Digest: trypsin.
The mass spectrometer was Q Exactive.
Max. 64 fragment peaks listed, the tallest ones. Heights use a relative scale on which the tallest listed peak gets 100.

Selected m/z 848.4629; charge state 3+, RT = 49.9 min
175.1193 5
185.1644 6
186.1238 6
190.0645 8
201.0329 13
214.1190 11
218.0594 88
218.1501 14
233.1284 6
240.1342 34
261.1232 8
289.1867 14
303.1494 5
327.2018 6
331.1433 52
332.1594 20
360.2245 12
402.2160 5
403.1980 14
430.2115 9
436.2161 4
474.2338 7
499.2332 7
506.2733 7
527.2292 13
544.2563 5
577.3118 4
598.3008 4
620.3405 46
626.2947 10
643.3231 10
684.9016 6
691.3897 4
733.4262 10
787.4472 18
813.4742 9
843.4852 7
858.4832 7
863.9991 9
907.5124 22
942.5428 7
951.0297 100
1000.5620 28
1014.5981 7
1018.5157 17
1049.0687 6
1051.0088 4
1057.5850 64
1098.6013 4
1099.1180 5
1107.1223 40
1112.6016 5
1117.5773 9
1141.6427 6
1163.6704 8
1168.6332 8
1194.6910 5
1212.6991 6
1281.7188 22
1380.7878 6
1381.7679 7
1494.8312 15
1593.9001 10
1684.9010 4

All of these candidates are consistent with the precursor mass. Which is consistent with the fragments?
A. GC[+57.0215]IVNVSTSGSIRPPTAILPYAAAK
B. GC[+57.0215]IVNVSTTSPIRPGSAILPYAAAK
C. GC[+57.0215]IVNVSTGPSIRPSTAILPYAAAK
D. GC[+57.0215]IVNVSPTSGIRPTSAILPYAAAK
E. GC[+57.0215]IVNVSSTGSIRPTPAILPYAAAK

Candidate E. b and y ions matched in the spectrum: 19 for A, 16 for B, 16 for C, 16 for D and 21 for E.

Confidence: 0.99
Annotated peaks: 186.1238 internal-VN-CO, 190.0645 a2, 214.1190 internal-VN, 218.0594 b2, 218.1501 y2, 233.1284 internal-PY-CO, 261.1232 internal-PY, 289.1867 y3, 303.1494 a3, 327.2018 internal-IVN, 331.1433 b3, 332.1594 internal-PYA, 360.2245 y4, 402.2160 a4, 403.1980 internal-PYAA, 430.2115 b4, 474.2338 internal-PYAAA, 527.2292 b5-NH3, 544.2563 b5, 620.3405 y6, 626.2947 b6-NH3, 643.3231 b6, 684.9016 y13^2, 733.4262 y7, 813.4742 y16^2, 863.9991 y17^2, 907.5124 y18^2, 951.0297 y19^2, 1000.5620 y20^2, 1014.5981 y10, 1049.0687 y21-NH3^2, 1057.5850 y21^2, 1107.1223 y22^2, 1163.6704 y23^2, 1194.6910 y12-H2O, 1212.6991 y12